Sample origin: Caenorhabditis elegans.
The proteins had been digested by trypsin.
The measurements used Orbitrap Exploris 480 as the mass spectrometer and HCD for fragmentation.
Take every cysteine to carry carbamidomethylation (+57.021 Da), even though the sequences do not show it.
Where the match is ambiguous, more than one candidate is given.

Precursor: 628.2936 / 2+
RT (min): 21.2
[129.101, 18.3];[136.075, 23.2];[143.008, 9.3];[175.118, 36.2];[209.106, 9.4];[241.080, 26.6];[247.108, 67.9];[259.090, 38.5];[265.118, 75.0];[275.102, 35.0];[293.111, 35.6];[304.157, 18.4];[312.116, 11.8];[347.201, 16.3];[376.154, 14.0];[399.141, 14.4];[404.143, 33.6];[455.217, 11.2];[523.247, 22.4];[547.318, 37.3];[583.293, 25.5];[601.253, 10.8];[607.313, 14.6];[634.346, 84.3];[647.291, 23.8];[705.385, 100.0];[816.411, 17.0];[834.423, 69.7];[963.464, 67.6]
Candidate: EYEEASSLTAR (99%)
PTMs: none | Theoretical neutral mass: 1254.5728 Da | Explained intensity: 72% | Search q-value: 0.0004 | Taxon: Caenorhabditis elegans
Fragment ions:
- imm(Y), 136.08
- y1, 175.12
- EE-H2O internal, 241.08
- EE internal, 259.09
- a2, 265.12
- b2-H2O, 275.10
- b2, 293.11
- y3, 347.20
- b3-H2O, 404.14
- y5, 547.32
- y6, 634.35
- y7, 705.39
- y8-H2O, 816.41
- y8, 834.42
- y9, 963.46